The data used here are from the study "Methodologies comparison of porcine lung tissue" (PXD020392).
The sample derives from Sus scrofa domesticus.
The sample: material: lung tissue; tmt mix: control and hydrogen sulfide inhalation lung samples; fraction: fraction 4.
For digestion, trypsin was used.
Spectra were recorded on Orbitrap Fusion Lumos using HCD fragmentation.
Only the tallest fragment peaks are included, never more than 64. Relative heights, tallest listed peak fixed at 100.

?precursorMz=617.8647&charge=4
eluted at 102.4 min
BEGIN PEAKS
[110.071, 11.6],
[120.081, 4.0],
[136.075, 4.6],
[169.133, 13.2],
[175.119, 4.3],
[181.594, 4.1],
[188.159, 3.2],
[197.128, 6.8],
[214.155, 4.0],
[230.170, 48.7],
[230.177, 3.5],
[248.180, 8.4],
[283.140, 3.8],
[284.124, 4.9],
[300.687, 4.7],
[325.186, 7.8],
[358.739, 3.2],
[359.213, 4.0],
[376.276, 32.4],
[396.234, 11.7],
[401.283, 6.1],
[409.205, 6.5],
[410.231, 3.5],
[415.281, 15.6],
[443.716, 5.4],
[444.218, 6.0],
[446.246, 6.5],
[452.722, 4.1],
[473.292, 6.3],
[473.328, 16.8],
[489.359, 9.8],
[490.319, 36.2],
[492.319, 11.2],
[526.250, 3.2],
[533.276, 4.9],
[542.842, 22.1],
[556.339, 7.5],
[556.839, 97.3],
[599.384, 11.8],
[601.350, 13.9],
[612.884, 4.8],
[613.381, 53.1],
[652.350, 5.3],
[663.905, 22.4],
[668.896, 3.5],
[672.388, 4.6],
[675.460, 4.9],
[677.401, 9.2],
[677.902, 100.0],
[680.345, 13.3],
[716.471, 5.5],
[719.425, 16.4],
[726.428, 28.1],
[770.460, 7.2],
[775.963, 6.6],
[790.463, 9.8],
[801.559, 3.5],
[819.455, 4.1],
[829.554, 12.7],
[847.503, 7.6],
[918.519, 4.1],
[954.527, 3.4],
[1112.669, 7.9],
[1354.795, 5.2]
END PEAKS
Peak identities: 376.276 (y1+ +K(+229.16)) | 490.319 (y2+ +N) | 719.425 (y4+ +TQ) | 790.463 (y5+ +A) | 918.519 (y6+ +Q) | 359.213 (b1+ +(+229.16)-E) | 716.471 (b2+ +K(+229.16)) | 358.739 (b2++) | 829.554 (b3+ +L) | 415.281 (b3++) | 492.319 (b5++ +PG) | 1112.669 (b6+ +E) | 556.839 (b6++) | 613.381 (b7++ +L) | 1354.795 (b8+ +E) | 677.902 (b8++) | 726.428 (b9++ +P) | 775.963 (b10++ +V) | 473.292 (y2-NH3+) | 601.350 (y3-NH3+) | 668.896 (b8-H2O++) | 801.559 (a3+) | 169.133 (int(PV-CO)) | 197.128 (int(PV)) | 284.124 (int(PGE)) | 325.186 (int(PVQ)) | 526.250 (int(PGELE)) | 230.170 (whole tag)
Proposed peptides:
  (+229.16)-EK(+229.16)LPGELEPVQATQNK(+229.16) | 99%
Modified residues: a TMT 6/10/11-plex tag on the N-terminus, a TMT 6/10/11-plex tag on K2 and a TMT 6/10/11-plex tag on K16; Molecular formula: C101[13C]12H189N24[15N]3O33; Precursor error: +1.7 ppm; Share of listed intensity explained: 68%; Bond coverage: 13 of 15; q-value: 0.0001; Measured neutral mass: 2467.430 Da; Order not fixed by the main ion series: P4-G5, T13-Q14